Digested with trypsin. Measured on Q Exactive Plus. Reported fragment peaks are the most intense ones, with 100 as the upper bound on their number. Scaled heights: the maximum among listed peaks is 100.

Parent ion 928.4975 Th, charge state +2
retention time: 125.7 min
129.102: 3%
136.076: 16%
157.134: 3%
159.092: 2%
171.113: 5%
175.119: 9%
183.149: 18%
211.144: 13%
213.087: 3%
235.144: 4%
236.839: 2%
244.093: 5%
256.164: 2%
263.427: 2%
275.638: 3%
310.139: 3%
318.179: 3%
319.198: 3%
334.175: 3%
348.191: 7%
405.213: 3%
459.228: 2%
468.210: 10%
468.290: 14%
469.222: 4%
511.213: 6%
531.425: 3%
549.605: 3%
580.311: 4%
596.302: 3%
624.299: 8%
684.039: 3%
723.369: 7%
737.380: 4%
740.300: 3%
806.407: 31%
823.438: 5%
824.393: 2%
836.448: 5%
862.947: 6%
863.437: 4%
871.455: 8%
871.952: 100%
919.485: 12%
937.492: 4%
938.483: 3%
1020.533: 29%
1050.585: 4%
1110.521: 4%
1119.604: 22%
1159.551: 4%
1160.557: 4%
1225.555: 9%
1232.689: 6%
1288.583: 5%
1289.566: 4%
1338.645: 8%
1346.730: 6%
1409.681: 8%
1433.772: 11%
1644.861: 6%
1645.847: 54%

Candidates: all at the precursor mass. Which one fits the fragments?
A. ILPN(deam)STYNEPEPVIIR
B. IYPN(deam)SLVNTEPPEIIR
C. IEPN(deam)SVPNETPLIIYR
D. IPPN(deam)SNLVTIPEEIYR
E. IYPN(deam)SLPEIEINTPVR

Option D.

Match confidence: firm
Identified fragments: 136.076 is imm Y; 175.119 is y1; 183.149 is a2; 211.144 is b2; 213.087 is internal PN(deam); 310.139 is internal PPN(deam); 405.213 is b4-H2O; 511.213 is internal PPN(deam)SN; 580.311 is y4; 596.302 is a6; 624.299 is b6; 737.380 is b7; 806.407 is y6; 823.438 is y14++; 836.448 is b8; 862.947 is y15-H2O++; 863.437 is y15-NH3++; 871.952 is y15++; 919.485 is y7; 937.492 is b9; 1020.533 is y8; 1050.585 is b10; 1119.604 is y9; 1232.689 is y10; 1346.730 is y11; 1433.772 is y12; 1645.847 is y14